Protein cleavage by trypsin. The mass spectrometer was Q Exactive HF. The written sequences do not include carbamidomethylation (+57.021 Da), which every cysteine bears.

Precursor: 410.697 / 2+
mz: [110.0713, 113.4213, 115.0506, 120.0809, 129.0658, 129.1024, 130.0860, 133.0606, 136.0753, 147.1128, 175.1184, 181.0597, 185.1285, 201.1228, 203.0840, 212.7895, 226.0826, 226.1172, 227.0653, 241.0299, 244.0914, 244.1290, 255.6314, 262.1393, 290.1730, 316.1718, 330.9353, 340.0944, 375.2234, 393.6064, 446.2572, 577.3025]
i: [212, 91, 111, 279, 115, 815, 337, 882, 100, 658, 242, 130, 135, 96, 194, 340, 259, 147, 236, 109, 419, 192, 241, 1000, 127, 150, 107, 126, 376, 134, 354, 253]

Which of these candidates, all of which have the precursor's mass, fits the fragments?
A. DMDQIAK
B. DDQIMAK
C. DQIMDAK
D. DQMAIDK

Answer: D
b and y ions with a match: 1 for A, 1 for B, 3 for C and 6 for D.

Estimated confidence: 0.98
Fragment matches: 129.1024 is y1-H2O | 130.0860 is y1-NH3 | 147.1128 is y1 | 185.1285 is int. AI | 203.0840 is int. MA | 226.0826 is b2-H2O | 227.0653 is b2-NH3 | 244.0914 is b2 | 244.1290 is y2-H2O | 262.1393 is y2 | 375.2234 is y3 | 446.2572 is y4 | 577.3025 is y5